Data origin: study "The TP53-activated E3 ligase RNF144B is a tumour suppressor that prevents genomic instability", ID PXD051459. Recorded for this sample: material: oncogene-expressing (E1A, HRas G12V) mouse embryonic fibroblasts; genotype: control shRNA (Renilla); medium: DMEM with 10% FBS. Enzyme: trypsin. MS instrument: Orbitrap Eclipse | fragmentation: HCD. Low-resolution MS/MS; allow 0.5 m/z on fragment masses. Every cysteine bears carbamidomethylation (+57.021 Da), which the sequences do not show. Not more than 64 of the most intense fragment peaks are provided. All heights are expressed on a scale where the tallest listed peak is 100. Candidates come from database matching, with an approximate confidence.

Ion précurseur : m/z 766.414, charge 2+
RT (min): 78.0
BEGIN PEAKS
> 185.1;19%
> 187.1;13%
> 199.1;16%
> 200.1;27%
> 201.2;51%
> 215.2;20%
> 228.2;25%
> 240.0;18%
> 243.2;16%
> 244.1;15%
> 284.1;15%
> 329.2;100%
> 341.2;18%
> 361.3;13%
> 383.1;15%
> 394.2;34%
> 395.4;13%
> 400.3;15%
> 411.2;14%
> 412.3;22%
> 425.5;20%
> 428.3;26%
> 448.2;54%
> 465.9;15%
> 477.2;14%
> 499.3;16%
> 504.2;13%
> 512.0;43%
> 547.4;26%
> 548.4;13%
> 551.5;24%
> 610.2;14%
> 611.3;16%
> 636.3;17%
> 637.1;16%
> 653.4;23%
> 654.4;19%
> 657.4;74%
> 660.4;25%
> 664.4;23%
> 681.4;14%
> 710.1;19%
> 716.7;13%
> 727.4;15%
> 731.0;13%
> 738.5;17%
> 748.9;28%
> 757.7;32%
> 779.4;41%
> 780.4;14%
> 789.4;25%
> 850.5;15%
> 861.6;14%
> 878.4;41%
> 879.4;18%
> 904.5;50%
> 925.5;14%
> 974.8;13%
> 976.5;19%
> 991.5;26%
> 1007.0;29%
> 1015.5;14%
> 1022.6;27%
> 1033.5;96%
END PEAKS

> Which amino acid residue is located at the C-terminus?
Lysine, K.

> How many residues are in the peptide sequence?
Number of residues: 14.

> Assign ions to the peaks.
b2 (201.2), y2-NH3 (243.2), b3 (329.2), y3 (361.3), a4 (400.3), b4-NH3 (411.2), b4 (428.3), y4 (448.2), b5 (499.3), y5 (547.4), b6-NH3 (611.3), y6 (660.4), p-H2O++ (757.7), y7 (789.4), y8 (904.5), y9-H2O (1015.5), y9 (1033.5)

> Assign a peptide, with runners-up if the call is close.
SLQVAEDELVSTLK (0.99)

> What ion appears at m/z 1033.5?
m/z 1033.5 is due to y9, that is, the last 9 residues (EDELVSTLK), charge 1+.